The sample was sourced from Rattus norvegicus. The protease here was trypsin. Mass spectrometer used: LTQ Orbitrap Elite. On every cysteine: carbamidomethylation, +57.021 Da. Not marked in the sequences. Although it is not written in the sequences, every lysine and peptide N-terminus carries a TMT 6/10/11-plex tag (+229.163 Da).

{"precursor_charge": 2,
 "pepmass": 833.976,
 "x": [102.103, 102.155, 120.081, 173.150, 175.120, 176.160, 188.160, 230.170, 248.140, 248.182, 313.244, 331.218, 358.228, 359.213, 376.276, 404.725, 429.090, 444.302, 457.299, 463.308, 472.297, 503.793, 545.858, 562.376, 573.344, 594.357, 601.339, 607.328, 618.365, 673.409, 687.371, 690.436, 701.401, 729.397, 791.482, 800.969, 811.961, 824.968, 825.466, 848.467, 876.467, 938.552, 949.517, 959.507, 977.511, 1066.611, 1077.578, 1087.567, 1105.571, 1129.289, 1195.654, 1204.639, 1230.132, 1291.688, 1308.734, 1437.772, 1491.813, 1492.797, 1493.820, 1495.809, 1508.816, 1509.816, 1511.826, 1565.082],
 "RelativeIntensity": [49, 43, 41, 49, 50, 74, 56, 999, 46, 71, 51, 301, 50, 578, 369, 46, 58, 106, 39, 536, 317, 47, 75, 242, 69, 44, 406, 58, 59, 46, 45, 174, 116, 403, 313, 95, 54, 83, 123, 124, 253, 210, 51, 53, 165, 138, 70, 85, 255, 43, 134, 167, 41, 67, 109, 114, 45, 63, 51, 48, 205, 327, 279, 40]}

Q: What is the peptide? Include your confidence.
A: ELEQFTQVSK [confident]

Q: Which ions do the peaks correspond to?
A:
  120.081 imm(F)
  230.170 tag ion
  331.218 a1
  359.213 b1
  376.276 y1
  444.302 a2
  463.308 y2
  472.297 b2
  562.376 y3
  573.344 a3
  601.339 b3
  673.409 y4-17
  690.436 y4
  701.401 a4
  729.397 b4
  791.482 y5
  824.968 precursor-18^2
  825.466 precursor-17^2
  848.467 a5
  876.467 b5
  938.552 y6
  949.517 a6
  959.507 b6-18
  977.511 b6
  1066.611 y7
  1077.578 a7
  1087.567 b7-18
  1105.571 b7
  1195.654 y8
  1204.639 b8
  1308.734 y9

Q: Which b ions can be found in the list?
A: b1, b2, b3, b4, b5, b6, b7 and b8.

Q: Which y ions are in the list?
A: y1, y2, y3, y4, y5, y6, y7, y8 and y9.